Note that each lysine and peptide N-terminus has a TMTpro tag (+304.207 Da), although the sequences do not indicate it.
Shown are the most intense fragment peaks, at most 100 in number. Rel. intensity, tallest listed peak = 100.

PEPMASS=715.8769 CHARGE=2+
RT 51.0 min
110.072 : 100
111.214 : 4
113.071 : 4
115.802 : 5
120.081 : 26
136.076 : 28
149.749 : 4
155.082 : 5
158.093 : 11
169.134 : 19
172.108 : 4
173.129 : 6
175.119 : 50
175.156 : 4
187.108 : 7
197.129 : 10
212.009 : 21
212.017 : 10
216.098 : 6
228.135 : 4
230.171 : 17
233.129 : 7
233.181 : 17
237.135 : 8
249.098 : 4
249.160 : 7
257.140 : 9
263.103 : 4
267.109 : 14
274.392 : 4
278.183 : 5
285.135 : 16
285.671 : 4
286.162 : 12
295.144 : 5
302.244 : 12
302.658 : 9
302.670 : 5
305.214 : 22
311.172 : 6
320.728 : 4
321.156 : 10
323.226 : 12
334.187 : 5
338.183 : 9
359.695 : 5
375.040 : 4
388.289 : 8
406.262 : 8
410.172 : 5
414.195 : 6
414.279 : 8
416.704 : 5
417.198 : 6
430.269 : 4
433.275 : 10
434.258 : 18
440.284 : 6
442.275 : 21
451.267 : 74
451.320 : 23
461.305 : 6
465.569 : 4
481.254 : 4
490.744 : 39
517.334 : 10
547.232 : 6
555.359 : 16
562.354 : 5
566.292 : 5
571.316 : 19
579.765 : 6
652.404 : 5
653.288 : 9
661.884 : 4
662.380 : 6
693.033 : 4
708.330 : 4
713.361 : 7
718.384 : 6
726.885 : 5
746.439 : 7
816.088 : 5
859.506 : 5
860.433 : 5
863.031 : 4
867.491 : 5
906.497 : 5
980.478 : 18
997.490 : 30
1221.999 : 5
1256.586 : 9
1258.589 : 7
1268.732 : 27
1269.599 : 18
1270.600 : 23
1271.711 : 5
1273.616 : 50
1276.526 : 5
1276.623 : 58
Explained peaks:
- 175.119: y(1)
- 338.183: y(2)
- 451.267: y(3)
- 566.292: y(4)
- 713.361: y(5)
- 860.433: y(6)
- 997.490: y(7)
- 434.258: b(1)
- 571.316: b(2)
- 718.384: b(3)
- 980.478: b(5)
- 490.744: b(5)++
- 158.093: y(1)-NH3
- 321.156: y(2)-NH3
- 406.262: a(1)
- 410.172: int. FFD
- 547.232: int. HFFD
- 110.072: immonium H
- 120.081: immonium F
- 136.076: immonium Y
- 305.214: tag ion
Interpretation: EHFFDLYR
How sure: secure
Calculated monoisotopic mass: 1429.7315 Da
Precursor error: +5.4 ppm
Explained intensity: 40%
Backbone bonds with an ion: 7 of 7
Source protein: Ankyrin-2 (Ank2, Q8C8R3)
Residues: 3418-3425
Neutral mass: 1429.739 Da
Residues the ladder does not order: none

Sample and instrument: Organism(s): Mus musculus. Sample details: material: whole brain. Peptides were produced with trypsin as the protease. The spectra come from Q Exactive HF-X, and fragmentation was by HCD.